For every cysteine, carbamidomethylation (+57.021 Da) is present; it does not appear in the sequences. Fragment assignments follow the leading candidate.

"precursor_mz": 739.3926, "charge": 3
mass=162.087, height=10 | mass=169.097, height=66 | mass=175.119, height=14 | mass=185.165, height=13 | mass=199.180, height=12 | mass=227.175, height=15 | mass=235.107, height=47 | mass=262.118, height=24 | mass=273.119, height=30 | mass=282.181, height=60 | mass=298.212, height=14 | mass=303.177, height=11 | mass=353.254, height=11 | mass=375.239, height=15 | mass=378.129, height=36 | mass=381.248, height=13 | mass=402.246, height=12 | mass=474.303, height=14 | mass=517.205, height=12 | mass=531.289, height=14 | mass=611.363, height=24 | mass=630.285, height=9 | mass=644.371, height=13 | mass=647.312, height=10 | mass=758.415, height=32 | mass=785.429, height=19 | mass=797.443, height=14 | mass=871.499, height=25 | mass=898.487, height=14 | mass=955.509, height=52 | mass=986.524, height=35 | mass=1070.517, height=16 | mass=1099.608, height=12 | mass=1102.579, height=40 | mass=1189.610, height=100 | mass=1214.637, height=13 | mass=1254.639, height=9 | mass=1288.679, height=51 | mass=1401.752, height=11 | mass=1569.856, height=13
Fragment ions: int PA (169.10), y1 (175.12), int SF (235.11), int FN (262.12), b3 (273.12), int LPA (282.18), y3 (375.24), int PAIV (381.25), y4 (474.30), b5-NH3 (517.21), y5 (611.36), b6-NH3 (630.29), b6 (647.31), y14++ (785.43), y6 (797.44), y7 (898.49), y8 (955.51), y9 (1102.58), y10 (1189.61), y11 (1288.68), y12 (1401.75), y14 (1569.86)
Peptide candidates:
  SGQFNLPAIVSFGTWHVVTR (confidence 99%)
Modified residues: none
Molecular formula: C103H154N28O27
Precursor mass error: +1.0 ppm
Share of listed intensity explained: 68%
Backbone bonds with an ion: 13 of 19
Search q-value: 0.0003
Species: Salmo salar
Residues whose order the peaks leave open: S1-Q3, F4-L6, P7-A8, V18-T19

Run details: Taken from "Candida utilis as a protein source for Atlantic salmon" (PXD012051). The sample was obtained from Salmo salar. The sample: material: blood plasma. Proteins were subjected to digestion with trypsin. What were the spectra measured on? Q Exactive.